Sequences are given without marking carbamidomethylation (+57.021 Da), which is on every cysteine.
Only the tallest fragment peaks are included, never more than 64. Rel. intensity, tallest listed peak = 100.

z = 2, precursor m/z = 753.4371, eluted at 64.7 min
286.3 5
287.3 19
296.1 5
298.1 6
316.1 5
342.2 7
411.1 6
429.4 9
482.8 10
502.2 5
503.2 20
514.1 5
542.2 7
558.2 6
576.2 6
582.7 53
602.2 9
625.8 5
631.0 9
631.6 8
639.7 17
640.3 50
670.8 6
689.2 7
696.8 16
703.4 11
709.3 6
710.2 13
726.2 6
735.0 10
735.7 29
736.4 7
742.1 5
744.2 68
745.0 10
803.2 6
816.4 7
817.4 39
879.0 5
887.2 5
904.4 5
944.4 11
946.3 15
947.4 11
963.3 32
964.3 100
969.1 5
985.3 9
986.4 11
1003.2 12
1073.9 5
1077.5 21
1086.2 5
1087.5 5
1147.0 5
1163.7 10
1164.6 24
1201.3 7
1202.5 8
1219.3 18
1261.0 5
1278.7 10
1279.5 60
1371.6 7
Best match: IIDSLFNTVTDK[Label:13C(6)]K[Label:13C(6)]
Probability: 99%
Lower-ranked matches: none close
Chemical formula: C55[13C]12H112N16O22
Calculated mass: 1504.8540 Da
Mass error: +3.8 ppm
Explained intensity: 69%
Bonds covered: 10 of 12
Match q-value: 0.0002
Protein's organism: Mus musculus
Neutral mass: 1504.860 Da
Order not fixed by the main ion series: T10-D11
What each peak is: {"287.3": "y2+", "342.2": "b3+", "411.1": "b4-H2O+", "482.8": "y8++", "503.2": "y4+", "514.1": "a5+", "542.2": "b5+", "582.7": "y10++", "602.2": "y5+", "640.3": "y11++", "689.2": "b6+", "696.8": "y12++", "703.4": "y6+", "744.2": "prec-H2O++", "803.2": "b7+", "817.4": "y7+", "887.2": "b8-NH3+", "904.4": "b8+", "946.3": "y8-H2O+", "947.4": "y8-H2O+ iso1", "964.3": "y8+", "985.3": "b9-H2O+", "986.4": "b9-NH3+", "1003.2": "b9+", "1077.5": "y9+", "1087.5": "b10-NH3+", "1164.6": "y10+", "1201.3": "b11-H2O+", "1202.5": "b11-NH3+", "1219.3": "b11+", "1279.5": "y11+"}

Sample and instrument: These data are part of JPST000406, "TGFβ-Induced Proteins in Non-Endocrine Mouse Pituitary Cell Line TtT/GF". The sample material stems from Mus musculus. Recorded for this sample: strain: TtT/GF; material: cultured cells; silac mix: vehicle (light) and SB431542 TGFβ receptor I inhibitor (heavy); fraction: fraction 11. The protein sample was treated with trypsin for digestion. The data come from LTQ Orbitrap. Expect fragment mass errors of up to 0.5 m/z.